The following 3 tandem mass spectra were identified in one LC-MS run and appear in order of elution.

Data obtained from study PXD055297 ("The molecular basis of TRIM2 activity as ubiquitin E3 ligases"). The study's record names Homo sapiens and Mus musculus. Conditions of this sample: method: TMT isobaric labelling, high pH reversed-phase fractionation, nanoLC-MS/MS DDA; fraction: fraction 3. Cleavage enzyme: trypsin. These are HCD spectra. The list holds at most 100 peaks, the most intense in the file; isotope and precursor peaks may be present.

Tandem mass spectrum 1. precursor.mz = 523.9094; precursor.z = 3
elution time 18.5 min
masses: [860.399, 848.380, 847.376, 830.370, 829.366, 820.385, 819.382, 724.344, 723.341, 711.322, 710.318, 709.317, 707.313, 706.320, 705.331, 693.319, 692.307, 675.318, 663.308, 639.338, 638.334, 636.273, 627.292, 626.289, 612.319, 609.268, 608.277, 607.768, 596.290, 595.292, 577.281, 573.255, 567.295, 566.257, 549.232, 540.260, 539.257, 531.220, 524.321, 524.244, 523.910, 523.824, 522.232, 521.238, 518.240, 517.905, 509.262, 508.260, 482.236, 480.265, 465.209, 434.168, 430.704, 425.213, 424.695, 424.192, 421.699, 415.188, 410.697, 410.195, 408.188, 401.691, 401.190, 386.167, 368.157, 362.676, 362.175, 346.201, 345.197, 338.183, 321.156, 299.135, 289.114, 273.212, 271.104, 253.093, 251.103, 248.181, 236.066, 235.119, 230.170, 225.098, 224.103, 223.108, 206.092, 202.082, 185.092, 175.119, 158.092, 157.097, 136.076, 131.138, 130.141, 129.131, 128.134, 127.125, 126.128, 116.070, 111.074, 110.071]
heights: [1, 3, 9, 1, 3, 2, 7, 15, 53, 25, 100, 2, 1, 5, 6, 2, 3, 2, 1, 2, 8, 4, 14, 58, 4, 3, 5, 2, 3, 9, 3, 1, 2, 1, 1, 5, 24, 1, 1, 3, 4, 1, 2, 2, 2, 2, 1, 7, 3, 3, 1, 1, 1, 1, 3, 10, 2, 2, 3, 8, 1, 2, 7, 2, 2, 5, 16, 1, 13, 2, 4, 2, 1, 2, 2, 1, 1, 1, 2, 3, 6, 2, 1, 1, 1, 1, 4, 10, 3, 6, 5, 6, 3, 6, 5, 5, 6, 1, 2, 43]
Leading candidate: [TMT6plex]-DYSDHPSGGSYR
Certainty: secure
Competing matches: nothing close
PTMs: a TMT 6/10/11-plex tag on the N-terminus
Formula: C64[13C]4H97N18[15N]O24
Theoretical neutral mass: 1568.7058 Da
Order not shown by the fragments: none
Peak identities: {"710.318": "b4", "626.289": "y6", "723.341": "y7", "110.071": "H immonium", "711.322": "b4 13C", "539.257": "y5", "362.175": "y7 2+", "724.344": "y7 13C", "627.292": "y6 13C", "345.197": "b1", "424.192": "b5 2+", "175.119": "y1", "847.376": "b5", "595.292": "b3", "819.382": "a5", "508.260": "b2", "129.131": "tag reporter", "131.138": "tag reporter", "157.097": "internal PS-CO", "126.128": "tag reporter", "230.170": "cleaved tag", "705.331": "y7-H2O", "362.676": "y7 2+ 13C", "136.076": "Y immonium", "127.125": "tag reporter", "540.260": "y5 13C", "128.134": "tag reporter", "706.320": "y7-NH3", "608.277": "y6-H2O", "185.092": "internal PS", "321.156": "y2-NH3", "523.910": "parent 3+", "158.092": "y1-NH3", "130.141": "tag reporter", "424.695": "b5 2+ 13C", "829.366": "b5-H2O", "524.244": "parent 3+ 13C", "692.307": "b4-H2O", "482.236": "y4", "609.268": "y6-NH3", "480.265": "a2", "848.380": "b5 13C", "577.281": "b3-H2O", "235.119": "internal HP", "522.232": "y5-NH3", "820.385": "a5 13C", "421.699": "y8-H2O 2+", "225.098": "internal DH-CO", "518.240": "parent-H2O 3+ 13C", "567.295": "a3", "338.183": "y2", "415.188": "b5-H2O 2+", "299.135": "internal PSGG", "607.768": "b10-H2O 2+", "517.905": "parent-H2O 3+", "111.074": "H immonium 13C", "386.167": "internal PSGGS", "289.114": "internal SGGS", "573.255": "b9 2+", "223.108": "internal YS-CO", "430.704": "y8 2+", "253.093": "internal DH", "346.201": "b1 13C", "408.188": "y3-NH3", "251.103": "internal YS", "509.262": "b2 13C", "465.209": "y4-NH3", "830.370": "b5-H2O 13C", "202.082": "internal SGG", "425.213": "y3", "549.232": "internal PSGGSY", "860.399": "y8"}

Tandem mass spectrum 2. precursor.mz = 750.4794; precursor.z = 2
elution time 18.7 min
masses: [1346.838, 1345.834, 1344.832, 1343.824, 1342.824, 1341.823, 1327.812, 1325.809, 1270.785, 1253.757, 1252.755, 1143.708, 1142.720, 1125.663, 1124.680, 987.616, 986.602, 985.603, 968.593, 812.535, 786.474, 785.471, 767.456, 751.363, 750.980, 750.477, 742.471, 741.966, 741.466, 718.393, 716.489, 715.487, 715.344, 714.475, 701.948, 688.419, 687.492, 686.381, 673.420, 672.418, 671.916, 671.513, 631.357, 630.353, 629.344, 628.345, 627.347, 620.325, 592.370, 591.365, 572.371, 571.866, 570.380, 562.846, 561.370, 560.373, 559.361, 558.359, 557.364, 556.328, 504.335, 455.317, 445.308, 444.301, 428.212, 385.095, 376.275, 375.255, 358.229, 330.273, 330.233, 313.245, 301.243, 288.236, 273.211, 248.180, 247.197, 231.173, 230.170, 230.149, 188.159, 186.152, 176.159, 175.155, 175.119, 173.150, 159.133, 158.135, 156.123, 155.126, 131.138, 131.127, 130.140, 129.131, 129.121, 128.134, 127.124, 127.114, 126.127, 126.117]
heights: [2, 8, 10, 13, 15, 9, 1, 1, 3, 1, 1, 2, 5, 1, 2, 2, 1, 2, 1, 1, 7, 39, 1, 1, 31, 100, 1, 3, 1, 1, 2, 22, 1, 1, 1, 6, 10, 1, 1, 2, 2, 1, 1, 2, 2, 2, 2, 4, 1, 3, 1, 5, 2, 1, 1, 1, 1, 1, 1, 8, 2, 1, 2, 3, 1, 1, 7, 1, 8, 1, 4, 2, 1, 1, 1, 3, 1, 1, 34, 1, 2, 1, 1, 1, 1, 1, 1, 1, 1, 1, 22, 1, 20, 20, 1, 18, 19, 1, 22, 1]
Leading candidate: [TMT6plex]-QK[TMT6plex]PPSQK[TMT6plex]
Certainty: secure
Competing matches: nothing close
PTMs: a TMT 6/10/11-plex tag on the N-terminus, a TMT 6/10/11-plex tag on K2 and a TMT 6/10/11-plex tag on K7
Formula: C59[13C]12H121N14[15N]3O17
Theoretical neutral mass: 1498.9440 Da
Species: Mus musculus
Order not shown by the fragments: none
Peak identities: {"750.477": "parent 2+", "785.471": "y5", "230.170": "cleaved tag", "750.980": "parent 2+ 13C", "715.487": "b2", "126.127": "tag reporter", "131.138": "tag reporter", "130.140": "tag reporter", "129.131": "tag reporter", "127.124": "tag reporter", "128.134": "tag reporter", "687.492": "a2", "358.229": "b1", "376.275": "y1", "786.474": "y5 13C", "688.419": "y4", "571.866": "y6 2+", "1142.720": "y6", "330.233": "a1", "591.365": "y3", "741.966": "parent-NH3 2+", "716.489": "b2 13C", "504.335": "y2", "1124.680": "b6", "741.466": "parent-H2O 2+", "812.535": "b3", "231.173": "cleaved tag 13C", "572.371": "y6 2+ 13C", "562.846": "b6 2+", "742.471": "parent-NH3 2+ 13C", "767.456": "y5-H2O", "126.117": "tag reporter", "455.317": "internal K[TMT6plex]P", "592.370": "y3 13C"}

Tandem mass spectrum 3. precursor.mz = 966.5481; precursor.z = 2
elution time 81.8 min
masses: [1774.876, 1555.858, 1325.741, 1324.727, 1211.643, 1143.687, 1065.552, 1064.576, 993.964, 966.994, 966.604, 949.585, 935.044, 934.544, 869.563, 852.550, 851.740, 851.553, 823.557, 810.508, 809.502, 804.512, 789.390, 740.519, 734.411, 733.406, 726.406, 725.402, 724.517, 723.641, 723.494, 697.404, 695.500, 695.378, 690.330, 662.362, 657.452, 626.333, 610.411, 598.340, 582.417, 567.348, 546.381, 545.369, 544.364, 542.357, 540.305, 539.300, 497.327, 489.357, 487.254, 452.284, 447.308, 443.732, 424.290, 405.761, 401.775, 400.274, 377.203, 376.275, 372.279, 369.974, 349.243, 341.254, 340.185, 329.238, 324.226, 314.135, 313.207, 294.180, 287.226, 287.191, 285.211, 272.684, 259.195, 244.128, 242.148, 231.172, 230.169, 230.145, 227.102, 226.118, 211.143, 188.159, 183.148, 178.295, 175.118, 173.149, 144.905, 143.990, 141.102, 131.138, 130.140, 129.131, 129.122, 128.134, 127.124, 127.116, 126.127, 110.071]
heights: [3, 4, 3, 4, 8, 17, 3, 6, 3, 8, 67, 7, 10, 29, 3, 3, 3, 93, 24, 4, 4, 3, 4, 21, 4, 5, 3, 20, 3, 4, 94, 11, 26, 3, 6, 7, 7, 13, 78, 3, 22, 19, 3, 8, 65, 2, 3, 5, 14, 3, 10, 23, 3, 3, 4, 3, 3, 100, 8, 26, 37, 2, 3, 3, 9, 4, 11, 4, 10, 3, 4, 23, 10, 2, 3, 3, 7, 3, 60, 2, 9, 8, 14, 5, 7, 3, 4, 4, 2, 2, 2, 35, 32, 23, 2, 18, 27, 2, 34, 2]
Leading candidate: [TMT6plex]-M[Oxidation]PESVPLEFIPAK[TMT6plex]
Certainty: probable
Competing matches: nothing close
PTMs: a TMT 6/10/11-plex tag on the N-terminus, oxidation on M1 and a TMT 6/10/11-plex tag on K13
Formula: C84[13C]8H148N16[15N]2O24S
Theoretical neutral mass: 1931.0844 Da
Species: Mus musculus
Order not shown by the fragments: P2-S4, P6-E8
Peak identities: {"544.364": "y3", "230.169": "cleaved tag", "131.138": "tag reporter", "126.127": "tag reporter", "130.140": "tag reporter", "934.544": "parent-CH4SO 2+", "127.124": "tag reporter", "376.275": "y1", "129.131": "tag reporter", "725.402": "b5-CH4SO", "128.134": "tag reporter", "1143.687": "y8", "626.333": "b4-CH4SO", "935.044": "parent-CH4SO 2+ 13C", "1211.643": "b9-CH4SO", "377.203": "b1", "545.369": "y3 13C", "657.452": "y4", "690.330": "b4", "1064.576": "b8-CH4SO", "539.300": "b3-CH4SO", "1324.727": "b10-CH4SO", "789.390": "b5", "1555.858": "y12", "447.308": "y2", "804.512": "y5", "231.172": "cleaved tag 13C", "726.406": "b5-CH4SO 13C", "1325.741": "b10-CH4SO 13C", "540.305": "b3-CH4SO 13C"}